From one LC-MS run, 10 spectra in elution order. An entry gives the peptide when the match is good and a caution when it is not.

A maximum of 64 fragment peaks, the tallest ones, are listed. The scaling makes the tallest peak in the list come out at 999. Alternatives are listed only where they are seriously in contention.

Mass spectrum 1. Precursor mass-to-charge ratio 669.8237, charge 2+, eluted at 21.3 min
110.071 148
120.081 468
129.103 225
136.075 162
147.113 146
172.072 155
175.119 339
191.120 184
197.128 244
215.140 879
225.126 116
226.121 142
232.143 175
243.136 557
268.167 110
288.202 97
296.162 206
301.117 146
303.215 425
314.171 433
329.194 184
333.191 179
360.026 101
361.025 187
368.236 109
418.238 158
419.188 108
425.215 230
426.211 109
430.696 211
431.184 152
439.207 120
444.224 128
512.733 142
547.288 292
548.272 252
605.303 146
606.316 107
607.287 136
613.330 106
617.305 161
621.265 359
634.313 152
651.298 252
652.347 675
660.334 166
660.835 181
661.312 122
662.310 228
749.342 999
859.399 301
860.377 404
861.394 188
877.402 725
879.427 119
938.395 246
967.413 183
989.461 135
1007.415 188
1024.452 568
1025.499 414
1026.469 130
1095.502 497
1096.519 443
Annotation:
147.113,y1
303.215,y2
418.238,y3
547.288,y4
662.310,y5
749.342,y6
877.402,y7
439.207,y7 2+
1024.452,y8
512.733,y8 2+
1095.502,y9
243.136,b2
314.171,b3
129.103,y1-H2O
859.399,y7-H2O
860.377,y7-NH3
430.696,y7-NH3 2+
225.126,b2-H2O
296.162,b3-H2O
215.140,a2
120.081,immonium F
Candidates, best first:
1) ELAFQSDEDRK isolated at M+1, 0.99

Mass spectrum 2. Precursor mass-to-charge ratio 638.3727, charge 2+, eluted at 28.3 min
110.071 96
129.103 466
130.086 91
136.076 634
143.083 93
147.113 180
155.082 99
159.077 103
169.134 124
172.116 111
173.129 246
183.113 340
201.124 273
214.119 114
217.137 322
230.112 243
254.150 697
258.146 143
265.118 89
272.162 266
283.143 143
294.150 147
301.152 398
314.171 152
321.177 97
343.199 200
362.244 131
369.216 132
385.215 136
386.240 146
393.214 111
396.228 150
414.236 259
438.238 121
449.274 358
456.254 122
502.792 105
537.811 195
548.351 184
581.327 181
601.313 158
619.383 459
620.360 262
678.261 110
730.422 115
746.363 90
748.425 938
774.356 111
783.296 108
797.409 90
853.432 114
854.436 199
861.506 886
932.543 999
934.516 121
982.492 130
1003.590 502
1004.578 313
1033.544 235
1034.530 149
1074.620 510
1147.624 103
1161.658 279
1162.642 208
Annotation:
147.113,y1
362.244,y3
449.274,y4
548.351,y5
619.383,y6
748.425,y7
861.506,y8
932.543,y9
1003.590,y10
1074.620,y11
537.811,y11 2+
1161.658,y12
581.327,y12 2+
201.124,b2
272.162,b3
343.199,b4
414.236,b5
129.103,y1-H2O
130.086,y1-NH3
730.422,y7-H2O
183.113,b2-H2O
254.150,b3-H2O
396.228,b5-H2O
173.129,a2
386.240,a5
143.083,int AA
159.077,int SA
214.119,int AAA
258.146,int AVS
301.152,int SAAA
314.171,int AIE
Candidates, best first:
1) LSAAAIEAVSSKK isolated at M+1, 0.99

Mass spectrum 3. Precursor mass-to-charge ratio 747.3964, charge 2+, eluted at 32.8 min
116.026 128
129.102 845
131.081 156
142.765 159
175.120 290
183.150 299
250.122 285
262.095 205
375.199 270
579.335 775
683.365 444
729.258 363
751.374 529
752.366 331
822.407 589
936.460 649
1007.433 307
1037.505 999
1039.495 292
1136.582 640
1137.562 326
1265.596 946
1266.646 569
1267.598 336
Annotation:
175.120,y1
579.335,y5
751.374,y7
822.407,y8
936.460,y9
1037.505,y10
1136.582,y11
1265.596,y12
Candidates, best first:
1) KVEVTNAGDGSFLR isolated at M+1, 0.99

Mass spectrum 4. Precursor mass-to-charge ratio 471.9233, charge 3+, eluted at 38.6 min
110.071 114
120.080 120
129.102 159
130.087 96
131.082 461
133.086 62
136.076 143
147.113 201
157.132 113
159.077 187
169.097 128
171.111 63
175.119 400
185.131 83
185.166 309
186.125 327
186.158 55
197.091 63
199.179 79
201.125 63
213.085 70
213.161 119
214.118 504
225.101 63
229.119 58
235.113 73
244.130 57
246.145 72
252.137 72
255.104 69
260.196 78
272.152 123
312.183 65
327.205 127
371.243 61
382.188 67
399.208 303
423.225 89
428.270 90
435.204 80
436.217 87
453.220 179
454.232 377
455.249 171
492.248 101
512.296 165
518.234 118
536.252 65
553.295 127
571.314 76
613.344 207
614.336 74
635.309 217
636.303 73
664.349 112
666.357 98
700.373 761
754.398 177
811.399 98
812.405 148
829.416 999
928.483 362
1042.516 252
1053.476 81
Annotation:
175.119,y1
312.183,y2
399.208,y3
512.296,y4
613.344,y5
700.373,y6
829.416,y7
928.483,y8
1042.516,y9
159.077,b2
382.188,y3-NH3
811.399,y7-H2O
812.405,y7-NH3
131.082,a2
185.166,int IV-CO
186.125,int VN-CO
201.125,int LS
213.161,int IV
214.118,int VN
229.119,int VE
327.205,int IVN
110.071,immonium H
Candidates, best first:
1) SAIVNVESTLSHR isolated at M+1, 0.99

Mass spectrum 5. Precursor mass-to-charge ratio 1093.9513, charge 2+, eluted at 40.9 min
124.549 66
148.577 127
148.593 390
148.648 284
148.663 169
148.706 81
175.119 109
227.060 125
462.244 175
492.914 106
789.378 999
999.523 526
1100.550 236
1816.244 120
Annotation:
175.119,y1
789.378,y7
999.523,y9
1100.550,y10
Candidates, best first:
1) VC(cam)DC(cam)TM(ox)DGMTPIPTEGTER isolated at M+1, 0.35
2) VC(cam)DC(cam)TMDGM(ox)TPIPTEGTER isolated at M+1, 0.20
3) something unlisted, 0.45
The peaks do not settle the modification site.

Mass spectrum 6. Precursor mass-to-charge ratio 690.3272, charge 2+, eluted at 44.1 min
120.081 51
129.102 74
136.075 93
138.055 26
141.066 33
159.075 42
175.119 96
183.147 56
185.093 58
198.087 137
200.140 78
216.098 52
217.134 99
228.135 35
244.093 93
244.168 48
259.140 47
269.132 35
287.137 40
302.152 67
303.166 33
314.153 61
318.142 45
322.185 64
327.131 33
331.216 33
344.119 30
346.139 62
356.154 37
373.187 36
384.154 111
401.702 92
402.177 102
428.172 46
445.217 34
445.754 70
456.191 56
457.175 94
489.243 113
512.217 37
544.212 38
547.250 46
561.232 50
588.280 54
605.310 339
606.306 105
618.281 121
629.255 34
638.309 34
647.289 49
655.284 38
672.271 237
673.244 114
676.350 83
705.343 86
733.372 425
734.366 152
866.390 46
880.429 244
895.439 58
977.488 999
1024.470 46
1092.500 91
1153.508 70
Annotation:
175.119,y1
605.310,y5
676.350,y6
733.372,y7
880.429,y8
977.488,y9
489.243,y9 2+
1092.500,y10
159.075,b2
216.098,b3
287.137,b4
259.140,y2-NH3
588.280,y5-NH3
141.066,b2-H2O
198.087,b3-H2O
384.154,b5-H2O
244.093,int GAD
302.152,int PFG
373.187,int PFGA
120.081,immonium F
Candidates, best first:
1) GTGADPFGAPTMTR isolated at M+1, 0.99

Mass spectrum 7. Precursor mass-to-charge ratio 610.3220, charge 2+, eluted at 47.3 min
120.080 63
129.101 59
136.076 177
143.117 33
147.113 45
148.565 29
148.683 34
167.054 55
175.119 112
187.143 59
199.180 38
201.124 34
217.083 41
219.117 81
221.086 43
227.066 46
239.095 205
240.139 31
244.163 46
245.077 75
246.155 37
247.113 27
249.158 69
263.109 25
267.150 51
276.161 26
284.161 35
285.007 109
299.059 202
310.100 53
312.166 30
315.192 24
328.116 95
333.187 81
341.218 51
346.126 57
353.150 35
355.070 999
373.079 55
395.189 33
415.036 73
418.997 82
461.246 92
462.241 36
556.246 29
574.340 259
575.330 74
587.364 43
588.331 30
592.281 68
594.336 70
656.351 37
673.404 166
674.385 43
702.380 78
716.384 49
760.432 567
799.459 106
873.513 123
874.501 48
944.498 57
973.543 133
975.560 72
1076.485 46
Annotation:
175.119,y1
246.155,y2
333.187,y3
461.246,y4
574.340,y5
673.404,y6
760.432,y7
873.513,y8
245.077,b2
346.126,b3
227.066,b2-H2O
328.116,b3-H2O
217.083,a2
341.218,int VLQ
Candidates, best first:
1) EDTLSVLQSAR isolated at M+1, 0.99

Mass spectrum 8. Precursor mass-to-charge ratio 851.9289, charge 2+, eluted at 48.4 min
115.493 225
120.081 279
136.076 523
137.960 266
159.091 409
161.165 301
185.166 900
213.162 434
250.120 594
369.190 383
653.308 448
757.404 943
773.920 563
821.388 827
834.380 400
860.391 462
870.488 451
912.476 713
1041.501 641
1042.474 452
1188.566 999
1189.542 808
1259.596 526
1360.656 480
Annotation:
1041.501,y9
1188.566,y10
1259.596,y11
1360.656,y12
213.162,b2
185.166,a2
120.081,immonium F
Candidates, best first:
1) VLETAFEAEETIHGR isolated at M+1, 0.90

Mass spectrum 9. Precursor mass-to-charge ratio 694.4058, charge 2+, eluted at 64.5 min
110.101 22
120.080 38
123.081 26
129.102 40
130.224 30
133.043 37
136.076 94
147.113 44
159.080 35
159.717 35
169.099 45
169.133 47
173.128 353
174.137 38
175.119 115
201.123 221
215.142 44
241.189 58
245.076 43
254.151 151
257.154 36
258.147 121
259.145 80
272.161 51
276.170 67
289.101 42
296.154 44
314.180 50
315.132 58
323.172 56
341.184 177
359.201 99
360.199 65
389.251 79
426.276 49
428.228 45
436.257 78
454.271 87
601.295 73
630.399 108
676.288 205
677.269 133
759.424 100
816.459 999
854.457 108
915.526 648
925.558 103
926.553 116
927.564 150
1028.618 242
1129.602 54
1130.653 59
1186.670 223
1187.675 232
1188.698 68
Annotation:
175.119,y1
276.170,y2
389.251,y3
630.399,y5
759.424,y6
816.459,y7
915.526,y8
1028.618,y9
1186.670,y11
201.123,b2
258.147,b3
259.145,y2-NH3
341.184,b4-H2O
454.271,b5-H2O
173.128,a2
254.151,int LGT-H2O
272.161,int LGT
315.132,int GEQ
1187.675,y11 M+1
Candidates, best first:
1) SLGTLVGEQIITR isolated at M+1, 0.99

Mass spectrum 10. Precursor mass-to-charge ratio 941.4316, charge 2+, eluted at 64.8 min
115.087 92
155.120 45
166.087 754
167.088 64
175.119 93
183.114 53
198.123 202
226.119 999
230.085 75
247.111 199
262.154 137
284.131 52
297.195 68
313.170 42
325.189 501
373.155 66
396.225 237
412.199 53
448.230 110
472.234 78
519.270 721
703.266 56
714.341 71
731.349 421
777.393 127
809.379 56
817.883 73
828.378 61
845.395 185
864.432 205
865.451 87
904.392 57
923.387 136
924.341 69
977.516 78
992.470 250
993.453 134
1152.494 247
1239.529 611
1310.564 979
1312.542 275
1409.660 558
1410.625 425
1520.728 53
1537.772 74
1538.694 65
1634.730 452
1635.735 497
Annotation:
175.119,y1
262.154,y2
448.230,y3
519.270,y4
731.349,y6
845.395,y7
992.470,y8
1152.494,y9
1239.529,y10
1310.564,y11
1634.730,y14
817.883,y14 2+
247.111,b2
828.378,y7-NH3
183.114,b2-CH4SO
198.123,int PQ-CO
226.119,int PQ
325.189,int PQV
373.155,int M(ox)PQ
396.225,int PQVA
1635.735,y14 M+1
Candidates, best first:
1) VM(ox)PQVASC(cam)FNPDAWSR isolated at M+1, 0.99

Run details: The sample: organism: Paraescarpia echinospica with endosymbiont; material: trophosome; setting: deep-sea cold seep. The enzyme used for digestion was trypsin. Acquisition was done on LTQ Orbitrap.